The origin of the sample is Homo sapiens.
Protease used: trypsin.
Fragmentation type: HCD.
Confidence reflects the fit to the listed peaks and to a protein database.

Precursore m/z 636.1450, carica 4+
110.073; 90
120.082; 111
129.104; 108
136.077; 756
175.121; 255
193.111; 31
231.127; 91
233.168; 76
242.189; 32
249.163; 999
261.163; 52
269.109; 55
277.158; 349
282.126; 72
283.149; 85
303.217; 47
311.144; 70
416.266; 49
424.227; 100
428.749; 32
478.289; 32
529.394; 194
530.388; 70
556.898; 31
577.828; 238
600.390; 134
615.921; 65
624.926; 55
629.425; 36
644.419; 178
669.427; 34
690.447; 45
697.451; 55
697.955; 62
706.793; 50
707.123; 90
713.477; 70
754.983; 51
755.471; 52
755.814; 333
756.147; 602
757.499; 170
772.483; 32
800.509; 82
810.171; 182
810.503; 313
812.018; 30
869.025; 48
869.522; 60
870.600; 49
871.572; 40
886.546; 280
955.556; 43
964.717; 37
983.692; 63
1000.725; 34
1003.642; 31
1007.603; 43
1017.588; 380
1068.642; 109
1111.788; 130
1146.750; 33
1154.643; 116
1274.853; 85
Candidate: IYFLLVRIKIKHMEIDIIKR (prob. 99%)
Mods: none
Error: +4.6 ppm
Share of listed intensity explained: 76%
Bonds covered: 12 of 19
Residues the ladder does not order: L4-K9, I10-K11
Matched peaks:
110.073; 90 [immonium H]
120.082; 111 [immonium F]
129.104; 108 [n/a]
136.077; 756 [immonium Y]
175.121; 255 [y1]
193.111; 31 [n/a]
231.127; 91 [n/a]
233.168; 76 [FL-28 internal]
242.189; 32 [IK internal]
249.163; 999 [a2]
261.163; 52 [FL internal]
269.109; 55 [HM internal]
277.158; 349 [b2]
282.126; 72 [n/a]
283.149; 85 [YF-28 internal]
303.217; 47 [y2]
311.144; 70 [YF internal]
416.266; 49 [n/a]
424.227; 100 [b3]
428.749; 32 [n/a]
478.289; 32 [n/a]
529.394; 194 [y4]
530.388; 70 [n/a]
556.898; 31 [n/a]
577.828; 238 [y9(2+)]
600.390; 134 [n/a]
615.921; 65 [n/a]
624.926; 55 [n/a]
629.425; 36 [n/a]
644.419; 178 [y5]
669.427; 34 [n/a]
690.447; 45 [n/a]
697.451; 55 [n/a]
697.955; 62 [n/a]
706.793; 50 [y17(3+)]
707.123; 90 [y17(3+) iso1]
713.477; 70 [n/a]
754.983; 51 [n/a]
755.471; 52 [n/a]
755.814; 333 [y18(3+)]
756.147; 602 [y18(3+) iso1]
757.499; 170 [y6]
772.483; 32 [n/a]
800.509; 82 [n/a]
810.171; 182 [y19(3+)]
810.503; 313 [y13-17(2+)]
812.018; 30 [n/a]
869.025; 48 [n/a]
869.522; 60 [y7-17]
870.600; 49 [n/a]
871.572; 40 [n/a]
886.546; 280 [y7]
955.556; 43 [n/a]
964.717; 37 [n/a]
983.692; 63 [n/a]
1000.725; 34 [n/a]
1003.642; 31 [n/a]
1007.603; 43 [n/a]
1017.588; 380 [y8]
1068.642; 109 [n/a]
1111.788; 130 [n/a]
1146.750; 33 [b9]
1154.643; 116 [y9]
1274.853; 85 [n/a]
Probable co-eluting peptide: IGLIHGHQVIPWGDM[+15.9949]ASLALLQR (4+), giving 416.266 -> y3, 600.390 -> y5, 713.477 -> y6, 800.509 -> y7, 955.556 -> b9, 1068.642 -> b10